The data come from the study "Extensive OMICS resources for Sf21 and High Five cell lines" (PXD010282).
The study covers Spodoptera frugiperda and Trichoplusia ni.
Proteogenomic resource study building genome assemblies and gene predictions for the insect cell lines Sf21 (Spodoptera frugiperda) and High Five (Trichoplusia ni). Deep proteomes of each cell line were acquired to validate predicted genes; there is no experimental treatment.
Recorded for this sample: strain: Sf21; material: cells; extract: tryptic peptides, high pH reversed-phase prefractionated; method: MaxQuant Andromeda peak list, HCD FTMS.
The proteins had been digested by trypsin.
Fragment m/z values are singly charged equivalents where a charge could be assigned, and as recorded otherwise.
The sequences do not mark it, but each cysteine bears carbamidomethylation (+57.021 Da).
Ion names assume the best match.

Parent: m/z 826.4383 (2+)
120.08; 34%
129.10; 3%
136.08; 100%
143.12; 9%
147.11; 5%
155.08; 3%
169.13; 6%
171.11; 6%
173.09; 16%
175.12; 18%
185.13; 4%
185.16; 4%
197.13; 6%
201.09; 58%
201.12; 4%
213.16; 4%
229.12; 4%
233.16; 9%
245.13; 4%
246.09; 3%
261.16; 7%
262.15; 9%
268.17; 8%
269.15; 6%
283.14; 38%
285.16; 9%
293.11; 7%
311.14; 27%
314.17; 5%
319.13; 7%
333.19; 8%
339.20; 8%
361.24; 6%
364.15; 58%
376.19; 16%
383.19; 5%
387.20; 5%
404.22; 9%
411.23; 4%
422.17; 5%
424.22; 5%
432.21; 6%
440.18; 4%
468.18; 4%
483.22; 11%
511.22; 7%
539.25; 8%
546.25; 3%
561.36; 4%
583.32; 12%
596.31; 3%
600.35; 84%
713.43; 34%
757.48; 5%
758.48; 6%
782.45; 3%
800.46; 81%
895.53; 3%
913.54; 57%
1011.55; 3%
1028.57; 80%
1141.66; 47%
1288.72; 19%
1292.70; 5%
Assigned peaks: 175.12 y1, 262.15 y2, 333.19 y3, 404.22 y4, 600.35 y6, 713.43 y7, 800.46 y8, 913.54 y9, 1028.57 y10, 1141.66 y11, 1288.72 y12, 201.09 b2, 364.15 b3, 511.22 b4, 245.13 y2-NH3, 387.20 y4-NH3, 583.32 y6-NH3, 782.45 y8-H2O, 895.53 y9-H2O, 1011.55 y10-NH3, 173.09 a2, 483.22 a4, 143.12 VA-CO internal, 169.13 PV-CO internal, 171.11 VA internal, 197.13 PV internal, 201.12 LS internal, 229.12 LD internal, 233.16 FL-CO internal, 261.16 FL internal, 268.17 PVA internal, 283.14 YF-CO internal, 293.11 EY internal, 311.14 YF internal, 339.20 PVAA internal, 376.19 FLD internal, 422.17 EYF-H2O internal, 424.22 YFL internal, 440.18 EYF internal, 539.25 YFLD internal, 120.08 Imm-F, 136.08 Imm-Y
Candidate sequences: {"AEYFLDLSLPVAASR": "firm"}
Modifications: none
Theoretical neutral mass: 1650.8617 Da
Cleavages seen: 12 of 14
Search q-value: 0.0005